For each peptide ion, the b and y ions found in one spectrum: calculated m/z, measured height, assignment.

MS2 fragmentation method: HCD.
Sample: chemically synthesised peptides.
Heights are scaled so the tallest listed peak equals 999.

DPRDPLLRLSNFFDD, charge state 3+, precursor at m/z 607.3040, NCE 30
134.045 / 418 y1,
249.072 / 676 y2,
369.188 / 165 b3,
396.140 / 73 y3,
484.215 / 58 b4,
581.268 / 16 b5,
582.330 / 421 b10++,
639.352 / 395 b11++,
694.352 / 16 b6,
712.886 / 555 b12++,
786.420 / 999 b13++,
843.934 / 110 b14++

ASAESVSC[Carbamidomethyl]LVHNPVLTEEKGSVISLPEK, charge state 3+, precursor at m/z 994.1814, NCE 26
147.113 / 258 y1,
359.156 / 120 b4,
373.208 / 999 y3,
529.316 / 124 y10++,
573.324 / 227 y5,
628.290 / 125 b12++,
632.289 / 138 b7,
863.485 / 199 y16++,
920.507 / 170 y17++,
929.530 / 300 y9,
962.459 / 304 b18++,
989.036 / 364 y18++,
1038.570 / 190 y19++,
1095.112 / 160 y20++,
1175.128 / 163 y21++,
1218.644 / 317 y22++,
1304.668 / 255 b25++,
1311.694 / 213 y24++,
1417.716 / 187 b27++,
1451.695 / 165 b14,
1564.779 / 169 b15

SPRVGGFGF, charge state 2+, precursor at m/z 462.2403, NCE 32
166.086 / 999 y1,
185.092 / 9 b2,
223.108 / 615 y2,
277.656 / 7 b6++,
341.193 / 84 b3,
351.190 / 13 b7++,
370.176 / 18 y3,
379.701 / 20 b8++,
418.724 / 19 y8++,
427.198 / 2 y4,
440.262 / 30 b4,
484.219 / 2 y5,
497.283 / 54 b5,
554.305 / 336 b6,
701.373 / 499 b7,
739.389 / 58 y7,
758.394 / 663 b8,
836.441 / 25 y8

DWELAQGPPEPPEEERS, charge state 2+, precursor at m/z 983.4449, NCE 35
106.050 / 19 y1,
262.151 / 177 y2,
302.114 / 999 b2,
391.194 / 251 y3,
431.156 / 622 b3,
520.236 / 155 y4,
544.240 / 95 b4,
615.277 / 44 b5,
649.279 / 40 y5,
746.332 / 102 y6,
843.384 / 941 y7